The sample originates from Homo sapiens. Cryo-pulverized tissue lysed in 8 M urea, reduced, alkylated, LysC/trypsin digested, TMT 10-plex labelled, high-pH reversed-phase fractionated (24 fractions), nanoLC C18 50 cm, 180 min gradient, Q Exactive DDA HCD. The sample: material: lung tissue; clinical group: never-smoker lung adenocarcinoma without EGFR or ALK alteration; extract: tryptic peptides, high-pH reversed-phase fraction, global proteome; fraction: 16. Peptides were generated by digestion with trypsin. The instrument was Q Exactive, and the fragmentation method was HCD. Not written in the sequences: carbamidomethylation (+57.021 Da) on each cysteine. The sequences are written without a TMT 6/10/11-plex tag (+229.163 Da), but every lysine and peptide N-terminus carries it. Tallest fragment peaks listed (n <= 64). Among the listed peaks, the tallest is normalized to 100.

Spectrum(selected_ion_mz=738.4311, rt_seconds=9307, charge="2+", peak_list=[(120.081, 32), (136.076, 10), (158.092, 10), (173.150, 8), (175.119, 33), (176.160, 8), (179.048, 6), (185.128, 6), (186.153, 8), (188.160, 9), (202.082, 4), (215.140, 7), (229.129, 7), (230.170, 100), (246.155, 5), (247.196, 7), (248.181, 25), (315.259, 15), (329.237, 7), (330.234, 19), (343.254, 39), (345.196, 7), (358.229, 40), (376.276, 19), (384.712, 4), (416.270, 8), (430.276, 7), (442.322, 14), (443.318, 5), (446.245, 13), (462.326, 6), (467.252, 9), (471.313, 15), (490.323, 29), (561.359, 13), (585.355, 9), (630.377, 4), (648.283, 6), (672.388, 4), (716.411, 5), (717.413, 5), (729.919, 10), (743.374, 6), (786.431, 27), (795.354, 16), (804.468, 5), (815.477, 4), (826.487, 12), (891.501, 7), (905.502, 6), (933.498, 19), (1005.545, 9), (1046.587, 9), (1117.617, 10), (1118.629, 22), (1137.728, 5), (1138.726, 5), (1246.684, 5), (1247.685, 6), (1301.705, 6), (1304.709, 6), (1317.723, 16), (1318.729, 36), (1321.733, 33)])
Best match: QLNSNFLALAR
Certainty: 99%
Formula: C63[13C]4H111N18[15N]O18; Calculated mass: 1474.8459 Da; Precursor error: +1.2 ppm; Intensity explained: 47%; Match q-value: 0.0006; Termini: one end was not made by the enzyme
Fragment ions:
y1	175.12
y2	246.16
y4	430.28
y7	804.47
y8	891.50
y9	1005.55
y10	1118.63
b1	358.23
b2	471.31
b3	585.36
b4	672.39
b5	786.43
b6	933.50
b7	1046.59
b8	1117.62
y1-NH3	158.09
y2-NH3	229.13
a1	330.23
a2	443.32
a6	905.50
p-NH3(2+)	729.92
imm. F	120.08
tag ion	230.17